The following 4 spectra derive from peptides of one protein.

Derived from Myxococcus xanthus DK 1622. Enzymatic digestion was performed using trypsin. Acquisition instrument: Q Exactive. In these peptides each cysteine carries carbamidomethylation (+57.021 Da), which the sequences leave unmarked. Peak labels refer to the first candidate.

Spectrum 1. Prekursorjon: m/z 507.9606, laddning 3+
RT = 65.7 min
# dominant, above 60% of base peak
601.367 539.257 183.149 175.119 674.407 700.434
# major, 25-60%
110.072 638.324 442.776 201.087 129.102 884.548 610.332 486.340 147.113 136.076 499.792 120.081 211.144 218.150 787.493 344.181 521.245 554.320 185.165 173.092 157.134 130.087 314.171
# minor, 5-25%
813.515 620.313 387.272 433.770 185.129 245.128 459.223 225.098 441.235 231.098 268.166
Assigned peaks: y1 = 147.11, y2 = 218.15, y6 = 674.41, y7 = 787.49, y8 = 884.55, y8(2+) = 442.78, b2 = 225.10, b6 = 539.26, b7 = 638.32, y1-18 = 129.10, y1-17 = 130.09, y8-18(2+) = 433.77, b6-18 = 521.25, b7-18 = 620.31, a7 = 610.33, int. LTE = 344.18, int. PLTE = 441.24, int. PLTEL = 554.32, imm. H = 110.07
Shortlist: {"HSTVGGVPLTELIAK": "99%"}

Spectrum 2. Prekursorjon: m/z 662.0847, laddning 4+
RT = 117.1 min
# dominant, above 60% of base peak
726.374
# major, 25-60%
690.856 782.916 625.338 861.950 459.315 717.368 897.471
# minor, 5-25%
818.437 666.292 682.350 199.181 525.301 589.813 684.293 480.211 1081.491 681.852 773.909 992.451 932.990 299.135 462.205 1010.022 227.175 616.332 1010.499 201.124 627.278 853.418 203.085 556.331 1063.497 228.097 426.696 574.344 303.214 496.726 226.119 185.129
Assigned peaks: y2 = 303.21, y3 = 459.32, y4 = 574.34, y8(2+) = 525.30, y9(2+) = 589.81, y10(2+) = 625.34, y11(2+) = 690.86, y12(2+) = 726.37, y13(2+) = 782.92, y14(2+) = 818.44, y15(2+) = 861.95, y16(2+) = 897.47, y17(2+) = 932.99, y19(2+) = 1010.02, b5 = 480.21, b6 = 627.28, b7 = 684.29, b12 = 1081.49, y4-18 = 556.33, y10-18(2+) = 616.33, y11-18(2+) = 681.85, y11-17(2+) = 682.35, y12-18(2+) = 717.37, y13-18(2+) = 773.91, b3-18 = 228.10, b4-18 = 299.14, b5-18 = 462.21, b7-18 = 666.29, b11-18 = 992.45, b12-18 = 1063.50, int. AI = 185.13, int. AM = 203.09, int. GPA = 226.12
Shortlist: {"TGSAYFGPAASAIAMAESFLQDRKR": "99%"}

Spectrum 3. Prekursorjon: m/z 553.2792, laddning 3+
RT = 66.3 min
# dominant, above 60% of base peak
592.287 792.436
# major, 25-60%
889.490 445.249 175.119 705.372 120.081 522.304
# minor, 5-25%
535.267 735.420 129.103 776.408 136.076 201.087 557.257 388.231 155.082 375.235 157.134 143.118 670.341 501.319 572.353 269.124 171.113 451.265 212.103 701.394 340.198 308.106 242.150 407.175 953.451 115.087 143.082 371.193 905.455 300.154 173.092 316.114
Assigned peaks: y1 = 175.12, y3 = 375.24, y4 = 535.27, y5 = 592.29, y6 = 705.37, y7 = 776.41, y8 = 905.46, b8 = 953.45, int. ALG = 242.15, int. VAE = 300.15, int. VAEA = 371.19, int. CFV = 407.18, imm. F = 120.08
Shortlist: {"FKCFVAEALGCSIR": "98%"}

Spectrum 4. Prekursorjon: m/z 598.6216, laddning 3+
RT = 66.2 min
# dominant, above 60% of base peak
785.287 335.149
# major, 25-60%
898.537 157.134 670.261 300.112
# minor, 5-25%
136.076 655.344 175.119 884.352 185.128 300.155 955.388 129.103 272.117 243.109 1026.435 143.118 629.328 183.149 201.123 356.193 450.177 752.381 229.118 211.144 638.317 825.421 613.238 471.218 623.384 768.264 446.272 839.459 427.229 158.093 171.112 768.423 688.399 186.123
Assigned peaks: y1 = 175.12, y2 = 335.15, y3 = 450.18, y4 = 613.24, y5 = 670.26, y6 = 785.29, y7 = 884.35, y8 = 955.39, y9 = 1026.44, b2 = 185.13, b3 = 300.16, b6 = 655.34, b7 = 768.42, b8 = 839.46, y1-17 = 158.09, y6-17 = 768.26, b6-17 = 638.32, a2 = 157.13, int. AV-28 = 143.12, int. AV = 171.11, int. LD-28 = 201.12, int. LD = 229.12, int. NQ = 243.11, int. INQ = 356.19, int. NQLA = 427.23, int. DINQ = 471.22, imm. Y = 136.08
Shortlist: {"ALDINQLAAVDGYDCR": "99%"}

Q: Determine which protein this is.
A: Malate dehydrogenase (mdh, Q6ZZC6).

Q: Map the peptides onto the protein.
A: ALDINQLAAVDGYDCR (49-64), FKCFVAEALGCSIR (158-171), HSTVGGVPLTELIAK (191-205), TGSAYFGPAASAIAMAESFLQDRKR (228-252).

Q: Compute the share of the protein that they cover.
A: Residues covered: 70; residues in the protein: 314; coverage: 22%.